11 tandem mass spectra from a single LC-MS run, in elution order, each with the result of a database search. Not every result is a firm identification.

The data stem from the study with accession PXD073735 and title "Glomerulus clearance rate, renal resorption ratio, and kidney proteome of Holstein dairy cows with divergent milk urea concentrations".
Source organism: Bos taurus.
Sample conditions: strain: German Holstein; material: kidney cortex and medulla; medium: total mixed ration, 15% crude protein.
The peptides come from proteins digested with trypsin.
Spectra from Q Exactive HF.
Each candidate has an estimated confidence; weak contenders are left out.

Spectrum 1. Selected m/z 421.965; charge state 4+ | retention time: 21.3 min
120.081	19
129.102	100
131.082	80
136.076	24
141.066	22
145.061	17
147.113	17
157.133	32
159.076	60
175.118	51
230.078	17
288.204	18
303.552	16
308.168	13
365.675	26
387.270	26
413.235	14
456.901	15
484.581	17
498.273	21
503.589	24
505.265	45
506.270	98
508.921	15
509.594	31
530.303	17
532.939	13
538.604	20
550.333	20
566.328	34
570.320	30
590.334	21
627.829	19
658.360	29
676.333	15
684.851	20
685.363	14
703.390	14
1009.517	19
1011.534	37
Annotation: 131.08 a2, 136.08 Y immonium, 141.07 b2-H2O, 145.06 internal SG, 159.08 b2, 175.12 y1, 230.08 internal ND, 288.20 y2, 387.27 y3, 456.90 y12³⁺, 506.27 y9²⁺, 509.59 y14³⁺, 538.60 y15³⁺, 550.33 y4, 570.32 y10²⁺, 627.83 y11²⁺, 676.33 y12-NH3²⁺, 684.85 y12²⁺, 703.39 y5, 1011.53 y9
Proposed sequence: ASGTNDKPGGPH[+15.9949]YVLR, probability 35%; else ASGTNDKP[+15.9949]GGPHYVLR, probability 35%

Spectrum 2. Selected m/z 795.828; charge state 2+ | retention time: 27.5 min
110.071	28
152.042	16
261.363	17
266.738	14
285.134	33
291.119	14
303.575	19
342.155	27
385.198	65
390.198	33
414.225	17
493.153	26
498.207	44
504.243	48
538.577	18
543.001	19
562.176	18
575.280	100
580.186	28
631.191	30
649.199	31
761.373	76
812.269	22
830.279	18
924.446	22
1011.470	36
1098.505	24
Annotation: 110.07 H immonium, 285.13 b2, 342.16 b3, 390.20 y3, 493.15 b4, 504.24 y4, 562.18 b5-H2O, 575.28 y5, 580.19 b5, 649.20 b6-H2O, 761.37 y7, 812.27 b7-H2O, 830.28 b7, 924.45 y8, 1011.47 y9, 1098.51 y10
Proposed sequence: HFGC[+47.9847]SSYSVANNEK, probability 90%

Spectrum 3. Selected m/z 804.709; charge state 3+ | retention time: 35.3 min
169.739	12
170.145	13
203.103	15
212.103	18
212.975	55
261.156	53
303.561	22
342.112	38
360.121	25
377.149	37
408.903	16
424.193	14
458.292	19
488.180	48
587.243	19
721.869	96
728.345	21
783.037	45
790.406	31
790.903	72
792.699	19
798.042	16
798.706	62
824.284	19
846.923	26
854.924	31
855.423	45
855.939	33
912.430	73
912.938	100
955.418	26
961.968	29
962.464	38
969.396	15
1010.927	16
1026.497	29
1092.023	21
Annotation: 203.10 internal TT, 212.10 b2-H2O, 261.16 y2, 424.19 y7-NH3²⁺, 728.35 y18³⁺, 790.90 y13²⁺, 798.71 precursor-H2O³⁺, 855.42 y14²⁺, 912.94 y15²⁺, 955.42 b16²⁺, 962.46 y16²⁺, 969.40 b8, 1010.93 b17-H2O²⁺, 1026.50 y17²⁺, 1092.02 y18²⁺
Proposed sequence: QTMQVDEHPRPQTTMEQ[+0.9840]LNK, probability 30%; else QTMQ[+0.9840]VDEHPRPQTTMEQLNK, probability 20%; else QTMQVDEHPRPQ[+0.9840]TTMEQLNK, probability 20%

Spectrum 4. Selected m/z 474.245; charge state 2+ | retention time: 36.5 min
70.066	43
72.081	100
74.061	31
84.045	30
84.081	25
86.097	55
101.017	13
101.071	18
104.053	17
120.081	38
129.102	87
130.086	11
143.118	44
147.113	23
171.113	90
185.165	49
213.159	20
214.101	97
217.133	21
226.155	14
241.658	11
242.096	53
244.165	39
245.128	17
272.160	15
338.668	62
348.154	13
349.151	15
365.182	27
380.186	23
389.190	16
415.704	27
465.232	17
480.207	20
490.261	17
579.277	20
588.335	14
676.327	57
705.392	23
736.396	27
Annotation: 70.07 P immonium, 72.08 V immonium, 74.06 T immonium, 84.08 K-NH3 immonium, 129.10 y1-H2O, 130.09 y1-NH3, 143.12 a2, 147.11 y1, 171.11 b2, 244.17 a3, 272.16 b3, 338.67 y5²⁺, 348.15 y2-NH3, 365.18 y2, 380.19 y6-H2O²⁺, 389.19 y6²⁺, 415.70 y7-H2O²⁺, 480.21 y3, 579.28 y4, 676.33 y5
Proposed sequence: VATPVDW[+31.9898]K, probability 90%

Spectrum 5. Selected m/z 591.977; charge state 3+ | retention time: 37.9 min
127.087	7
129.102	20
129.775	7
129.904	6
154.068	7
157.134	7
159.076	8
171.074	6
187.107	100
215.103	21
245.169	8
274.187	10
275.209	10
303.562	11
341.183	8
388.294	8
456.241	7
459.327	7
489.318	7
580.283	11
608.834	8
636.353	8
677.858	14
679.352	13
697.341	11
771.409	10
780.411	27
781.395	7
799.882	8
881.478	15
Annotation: 129.10 y1-H2O, 159.08 internal AS, 187.11 a2, 215.10 b2, 275.21 y2, 388.29 y3, 459.33 y4, 608.83 y11²⁺, 679.35 y6-H2O, 697.34 y6, 771.41 y15-H2O²⁺, 780.41 y15²⁺, 881.48 y8
Proposed sequence: DVASGQHVVLAC[+47.9847]SALKK, probability 40%

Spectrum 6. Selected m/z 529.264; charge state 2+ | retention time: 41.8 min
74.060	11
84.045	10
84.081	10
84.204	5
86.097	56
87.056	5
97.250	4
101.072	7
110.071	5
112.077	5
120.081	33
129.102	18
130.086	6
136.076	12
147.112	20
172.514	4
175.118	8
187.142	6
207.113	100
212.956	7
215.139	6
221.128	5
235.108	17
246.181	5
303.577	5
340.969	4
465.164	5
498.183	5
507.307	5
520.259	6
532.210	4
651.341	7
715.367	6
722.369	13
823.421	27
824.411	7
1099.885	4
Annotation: 74.06 T immonium, 84.05 E-H2O immonium, 84.08 K-NH3 immonium, 86.10 L/I immonium, 120.08 F immonium, 129.10 y1-H2O, 130.09 y1-NH3, 147.11 y1, 207.11 a2, 235.11 b2, 246.18 y2, 465.16 internal TAM[+31.9898]E, 520.26 precursor-H2O²⁺, 651.34 y5, 722.37 y6, 823.42 y7
Proposed sequence: SFTAM[+31.9898]ELVK, probability 85%

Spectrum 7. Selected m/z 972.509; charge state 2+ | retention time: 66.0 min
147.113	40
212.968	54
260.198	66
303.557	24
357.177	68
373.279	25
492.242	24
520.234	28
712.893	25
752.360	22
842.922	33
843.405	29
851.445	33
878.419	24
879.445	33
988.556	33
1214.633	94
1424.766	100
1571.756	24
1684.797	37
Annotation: 147.11 y1, 260.20 y2, 357.18 b3, 373.28 y3, 492.24 a4, 520.23 b4, 712.89 y13²⁺, 842.92 y15-NH3²⁺, 851.45 y15²⁺, 988.56 y9, 1214.63 y11, 1424.77 y13, 1571.76 b14, 1684.80 b15
Proposed sequence: LENYPIPEPGPNEVLLK + a sodium ion in place of a proton (+21.982 Da) (site open), probability 90%

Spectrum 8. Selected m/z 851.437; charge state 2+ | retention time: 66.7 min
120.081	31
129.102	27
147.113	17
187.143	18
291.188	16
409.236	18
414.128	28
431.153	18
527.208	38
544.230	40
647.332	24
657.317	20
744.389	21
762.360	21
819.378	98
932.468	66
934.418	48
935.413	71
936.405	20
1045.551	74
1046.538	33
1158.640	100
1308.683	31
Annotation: 129.10 y1-H2O, 147.11 y1, 414.13 b4-NH3, 431.15 b4, 527.21 b5-NH3, 544.23 b5, 647.33 y6, 657.32 b6, 762.36 y7, 819.38 y8, 932.47 y9, 1045.55 y10, 1158.64 y11
Proposed sequence: NN[+0.9840]SNIILLGDSQGDLK, probability 70%; else N[+0.9840]NSNIILLGDSQGDLK, probability 25%

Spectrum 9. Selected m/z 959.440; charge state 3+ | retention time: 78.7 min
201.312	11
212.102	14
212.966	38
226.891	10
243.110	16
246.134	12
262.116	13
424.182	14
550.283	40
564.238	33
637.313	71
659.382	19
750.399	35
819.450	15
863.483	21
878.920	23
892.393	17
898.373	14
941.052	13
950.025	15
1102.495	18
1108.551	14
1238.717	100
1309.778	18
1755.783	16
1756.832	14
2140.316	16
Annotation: 243.11 b2, 550.28 y4, 637.31 y5, 750.40 y6, 863.48 y7, 1102.50 b10-H2O
Proposed sequence: QNPMANYTSIPNEYM[+15.9949]NQLISPFMR via the M+1 peak, probability 25%; else QNPM[+15.9949]AN[+0.9840]YTSIPNEYMNQLISPFMR, probability 10%; else QNPM[+15.9949]ANYTSIPN[+0.9840]EYMNQLISPFMR, probability 10%; else QNPM[+15.9949]ANYTSIPNEYMN[+0.9840]QLISPFMR, probability 10%

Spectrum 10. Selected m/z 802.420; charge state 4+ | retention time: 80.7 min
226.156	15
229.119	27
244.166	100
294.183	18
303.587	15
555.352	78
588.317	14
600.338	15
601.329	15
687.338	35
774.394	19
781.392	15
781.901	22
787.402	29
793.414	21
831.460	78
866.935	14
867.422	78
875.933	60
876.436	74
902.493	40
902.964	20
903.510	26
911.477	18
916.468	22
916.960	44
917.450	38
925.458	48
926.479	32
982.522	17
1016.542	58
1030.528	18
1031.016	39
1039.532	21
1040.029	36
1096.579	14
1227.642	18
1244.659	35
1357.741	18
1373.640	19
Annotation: 226.16 y2-H2O, 229.12 internal ID, 244.17 y2, 555.35 y5, 588.32 b12-NH3²⁺, 781.39 b16-H2O²⁺, 781.90 b16-NH3²⁺, 831.46 y7, 866.94 b19-H2O²⁺, 867.42 b19-NH3²⁺, 875.93 b19²⁺, 876.44 b19²⁺ iso1, 902.49 y8, 916.47 b20-H2O²⁺, 916.96 b20-NH3²⁺, 925.46 b20²⁺, 1016.54 y9, 1030.53 b22-H2O²⁺, 1031.02 b22-NH3²⁺, 1039.53 b22²⁺, 1040.03 b22²⁺ iso1, 1227.64 y11-NH3, 1244.66 y11, 1357.74 y12
Proposed sequence: QAPHLAGPHLGLESGNGGGVIDLNAFEPTLPK, probability 90%

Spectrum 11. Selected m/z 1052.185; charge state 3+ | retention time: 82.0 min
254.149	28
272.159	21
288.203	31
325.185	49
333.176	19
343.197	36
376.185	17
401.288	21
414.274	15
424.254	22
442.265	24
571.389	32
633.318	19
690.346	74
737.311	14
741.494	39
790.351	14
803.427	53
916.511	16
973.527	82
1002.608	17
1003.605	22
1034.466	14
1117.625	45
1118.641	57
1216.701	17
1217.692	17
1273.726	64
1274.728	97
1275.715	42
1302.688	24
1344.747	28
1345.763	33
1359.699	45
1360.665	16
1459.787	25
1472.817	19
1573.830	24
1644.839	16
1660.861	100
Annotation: 254.15 internal TIG-H2O, 272.16 internal TIG, 333.18 y3, 376.19 b3, 633.32 y6, 690.35 y7, 737.31 b6, 803.43 y8, 916.51 y9, 973.53 y10, 1302.69 y13, 1472.82 y15
Proposed sequence: VFEMTESQDPTM[+15.9949]IGVAVDTIGILGSNVEGK via the M+1 peak, probability 75%; else VFEM[+15.9949]TESQDPTMIGVAVDTIGILGSNVEGK via the M+1 peak, probability 15%